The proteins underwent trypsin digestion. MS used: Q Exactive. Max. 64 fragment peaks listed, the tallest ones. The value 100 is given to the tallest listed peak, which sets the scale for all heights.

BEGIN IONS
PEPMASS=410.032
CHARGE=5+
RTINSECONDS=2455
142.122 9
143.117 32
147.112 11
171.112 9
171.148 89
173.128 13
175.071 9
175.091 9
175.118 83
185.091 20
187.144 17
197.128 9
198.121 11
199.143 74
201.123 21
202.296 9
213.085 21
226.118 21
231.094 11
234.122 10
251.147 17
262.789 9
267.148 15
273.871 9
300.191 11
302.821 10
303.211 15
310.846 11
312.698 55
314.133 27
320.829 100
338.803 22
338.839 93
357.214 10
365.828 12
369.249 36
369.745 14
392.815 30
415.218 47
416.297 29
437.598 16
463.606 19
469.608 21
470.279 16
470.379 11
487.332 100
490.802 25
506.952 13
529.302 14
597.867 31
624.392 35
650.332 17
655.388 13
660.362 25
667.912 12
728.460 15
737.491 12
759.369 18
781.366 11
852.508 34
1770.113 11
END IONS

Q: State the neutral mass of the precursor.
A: Evaluating 5 × (m/z − 1.00728) gives 2045.124 Da.

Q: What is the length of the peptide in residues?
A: It has 18 residues.

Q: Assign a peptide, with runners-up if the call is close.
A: VVTDPQPDTLKDIHALKR
Probability correct: 0.99

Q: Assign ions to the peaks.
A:
- 487.332: y4
- 171.148: a2
- 175.118: y1
- 199.143: b2
- 312.698: y5++
- 415.218: b4
- 624.392: y5
- 852.508: y7
- 597.867: y10++
- 416.297: y3
- 314.133: internal TDP
- 490.802: y8++
- 201.123: internal VT
- 469.608: y12+++
- 213.085: internal DP
- 226.118: internal PQ
- 185.091: internal DP-CO
- 303.211: y2
- 173.128: internal VT-CO
- 655.388: y11++
- 198.121: internal PQ-CO
- 300.191: b3
- 357.214: internal LKD

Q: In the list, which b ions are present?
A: b2, b3 and b4.

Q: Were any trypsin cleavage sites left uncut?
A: 2 found, after K11 and K17.

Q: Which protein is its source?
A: Magnesium transport protein CorA (corA, A0A0K2GKM9), residues 199 to 216.